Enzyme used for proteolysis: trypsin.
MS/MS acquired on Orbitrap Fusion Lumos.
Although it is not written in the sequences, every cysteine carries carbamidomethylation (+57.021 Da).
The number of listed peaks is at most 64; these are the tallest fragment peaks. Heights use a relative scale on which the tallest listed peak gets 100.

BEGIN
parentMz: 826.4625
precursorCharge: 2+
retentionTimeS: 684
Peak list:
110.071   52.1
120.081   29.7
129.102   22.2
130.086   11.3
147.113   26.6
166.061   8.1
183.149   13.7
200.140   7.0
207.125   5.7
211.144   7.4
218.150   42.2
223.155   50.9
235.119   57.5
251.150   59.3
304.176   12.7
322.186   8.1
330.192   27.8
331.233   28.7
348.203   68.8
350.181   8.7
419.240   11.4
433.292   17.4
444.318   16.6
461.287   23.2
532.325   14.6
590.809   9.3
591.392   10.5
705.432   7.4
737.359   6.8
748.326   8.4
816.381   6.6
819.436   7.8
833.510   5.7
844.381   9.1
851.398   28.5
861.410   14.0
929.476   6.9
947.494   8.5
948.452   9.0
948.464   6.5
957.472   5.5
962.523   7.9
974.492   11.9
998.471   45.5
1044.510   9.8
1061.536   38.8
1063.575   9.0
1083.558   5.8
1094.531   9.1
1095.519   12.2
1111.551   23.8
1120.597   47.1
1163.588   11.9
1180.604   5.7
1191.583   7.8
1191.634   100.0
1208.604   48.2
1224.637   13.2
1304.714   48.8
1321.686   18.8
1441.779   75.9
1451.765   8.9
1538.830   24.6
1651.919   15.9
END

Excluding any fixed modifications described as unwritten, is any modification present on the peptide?
Negative.

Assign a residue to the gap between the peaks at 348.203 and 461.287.
Gap of 113.084 observed, consistent with residue mass 113.084 for leucine or isoleucine (L/I).

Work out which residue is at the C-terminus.
Lysine, K.

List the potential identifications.
LPHLAGTEQNFLLAK
Conf.: confident, 99%

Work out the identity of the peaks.
147.113: y1
218.150: y2
331.233: y3
444.318: y4
705.432: y6
962.523: y8
1063.575: y9
1120.597: y10
1191.634: y11
1304.714: y12
1441.779: y13
1538.830: y14
211.144: b2
348.203: b3
461.287: b4
532.325: b5
819.436: b8
947.494: b9
1061.536: b10
1208.604: b11
1321.686: b12
129.102: y1-H2O
130.086: y1-NH3
200.140: y2-H2O
330.192: b3-H2O
929.476: b9-H2O
1044.510: b10-NH3
1191.583: b11-NH3
183.149: a2
433.292: a4
1180.604: a11
1651.919: precursor
207.125: PH-CO internal
223.155: HL-CO internal
235.119: PH internal
251.150: HL internal
322.186: HLA internal
419.240: PHLA internal
110.071: H immonium
120.081: F immonium

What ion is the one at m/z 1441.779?
m/z: 1441.779 | Ion: y13 | Description: the last 13 residues (HLAGTEQNFLLAK), charge 1+

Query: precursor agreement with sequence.
Using the theoretical m/z of 826.4619, one obtains an error of +0.7 ppm.

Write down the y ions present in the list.
y1, y2, y3, y4, y6, y8, y9, y10, y11, y12, y13 and y14.

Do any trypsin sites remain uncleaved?
Missed sites: 0.